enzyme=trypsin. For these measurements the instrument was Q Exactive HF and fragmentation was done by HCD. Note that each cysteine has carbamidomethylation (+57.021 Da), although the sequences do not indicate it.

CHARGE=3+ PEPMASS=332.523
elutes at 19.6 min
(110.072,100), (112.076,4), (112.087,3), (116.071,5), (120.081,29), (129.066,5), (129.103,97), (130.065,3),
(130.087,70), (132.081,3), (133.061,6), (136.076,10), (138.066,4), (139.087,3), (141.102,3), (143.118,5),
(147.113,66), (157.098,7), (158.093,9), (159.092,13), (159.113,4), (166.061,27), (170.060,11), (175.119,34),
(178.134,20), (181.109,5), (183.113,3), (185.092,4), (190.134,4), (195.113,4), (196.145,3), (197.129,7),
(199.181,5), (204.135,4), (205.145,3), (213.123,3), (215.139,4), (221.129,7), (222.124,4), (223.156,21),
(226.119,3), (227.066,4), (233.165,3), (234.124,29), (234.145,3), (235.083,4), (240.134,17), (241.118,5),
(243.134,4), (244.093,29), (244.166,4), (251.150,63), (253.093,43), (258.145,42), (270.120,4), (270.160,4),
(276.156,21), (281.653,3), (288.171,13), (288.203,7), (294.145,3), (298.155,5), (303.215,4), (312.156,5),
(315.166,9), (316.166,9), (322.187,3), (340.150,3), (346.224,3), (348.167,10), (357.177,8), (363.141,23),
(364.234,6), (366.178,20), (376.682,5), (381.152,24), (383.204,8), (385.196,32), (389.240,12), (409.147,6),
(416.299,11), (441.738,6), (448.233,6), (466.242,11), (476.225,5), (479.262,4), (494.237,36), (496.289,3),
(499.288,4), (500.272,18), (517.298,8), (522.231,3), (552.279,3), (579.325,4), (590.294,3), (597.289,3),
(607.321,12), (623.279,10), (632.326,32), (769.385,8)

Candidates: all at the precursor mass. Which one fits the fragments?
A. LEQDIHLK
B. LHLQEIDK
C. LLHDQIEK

C, sequence LLHDQIEK.

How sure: confident
Peak labels: {"147.113": "y1", "276.156": "y2", "389.240": "y3", "517.298": "y4", "632.326": "y5", "769.385": "y6", "385.196": "y6++", "441.738": "y7++", "364.234": "b3", "479.262": "b4", "240.134": "b4++", "607.321": "b5", "129.103": "y1-H2O", "130.087": "y1-NH3", "258.145": "y2-H2O", "499.288": "y4-H2O", "500.272": "y4-NH3", "376.682": "y6-NH3++", "346.224": "b3-H2O", "590.294": "b5-NH3", "199.181": "a2", "579.325": "a5", "357.177": "int. DQI", "366.178": "int. LHD", "381.152": "int. HDQ", "494.237": "int. LHDQ", "110.072": "Imm-H"}